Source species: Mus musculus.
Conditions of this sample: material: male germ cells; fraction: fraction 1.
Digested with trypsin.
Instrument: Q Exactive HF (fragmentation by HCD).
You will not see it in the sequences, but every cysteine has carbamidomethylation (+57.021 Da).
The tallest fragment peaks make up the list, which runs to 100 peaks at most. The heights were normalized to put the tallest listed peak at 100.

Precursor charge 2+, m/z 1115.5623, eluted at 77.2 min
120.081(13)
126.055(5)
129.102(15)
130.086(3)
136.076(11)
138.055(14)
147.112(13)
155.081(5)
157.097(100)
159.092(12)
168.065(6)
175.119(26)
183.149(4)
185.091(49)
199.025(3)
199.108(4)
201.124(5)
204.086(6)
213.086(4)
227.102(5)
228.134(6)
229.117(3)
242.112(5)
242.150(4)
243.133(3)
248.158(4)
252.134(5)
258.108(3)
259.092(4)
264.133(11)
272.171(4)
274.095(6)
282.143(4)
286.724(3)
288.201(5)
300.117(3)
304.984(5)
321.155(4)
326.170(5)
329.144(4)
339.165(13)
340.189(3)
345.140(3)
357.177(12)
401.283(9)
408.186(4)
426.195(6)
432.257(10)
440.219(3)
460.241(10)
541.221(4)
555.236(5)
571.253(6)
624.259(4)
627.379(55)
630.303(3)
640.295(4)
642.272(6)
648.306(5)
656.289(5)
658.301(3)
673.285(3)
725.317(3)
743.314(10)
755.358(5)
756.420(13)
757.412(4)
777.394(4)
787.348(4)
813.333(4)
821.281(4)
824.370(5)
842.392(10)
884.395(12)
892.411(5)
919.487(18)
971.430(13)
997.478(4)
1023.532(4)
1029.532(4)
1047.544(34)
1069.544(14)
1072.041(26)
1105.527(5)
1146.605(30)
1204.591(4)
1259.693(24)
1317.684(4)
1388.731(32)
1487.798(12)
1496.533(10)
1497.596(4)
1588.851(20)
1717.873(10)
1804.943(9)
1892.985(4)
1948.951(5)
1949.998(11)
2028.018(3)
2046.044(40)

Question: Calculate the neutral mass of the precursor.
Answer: 2229.110 Da, where the mass equals 2 times (m/z − 1.00728).

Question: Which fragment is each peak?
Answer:
  136.076 immonium Y
  155.081 int(PG)
  157.097 a2
  175.119 y1
  185.091 b2
  199.108 int(EP-28)
  201.124 int(TV)
  227.102 int(EP)
  228.134 int(VQ)
  229.117 int(VE)
  242.112 int(PGS)
  243.133 int(EL)
  252.134 int(PPG)
  264.133 b3-18
  282.143 b3
  288.201 y2
  321.155 b4-18
  329.144 int(PGSS)
  339.165 b4
  401.283 y3
  408.186 b5-18
  426.195 b5
  555.236 int(PPGSSE)
  624.259 b7-18
  627.379 y5
  642.272 b7
  725.317 b8-18
  743.314 b8
  756.420 y6
  824.370 b9-18
  842.392 b9
  919.487 y7
  971.430 b10
  1023.532 y18^2+
  1029.532 y8-18
  1047.544 y8
  1072.041 y19^2+
  1146.605 y9
  1259.693 y10
  1388.731 y11
  1487.798 y12
  1588.851 y13
  1717.873 y14
  1804.943 y15
  1948.951 y17
  2028.018 y18-18
  2046.044 y18

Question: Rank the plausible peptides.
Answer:
1) SPPGSSETVELVQYEPELLR, probability 0.99

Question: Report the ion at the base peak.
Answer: m/z 157.097 represents a2, namely the first 2 residues (SP), charge 1+, minus CO.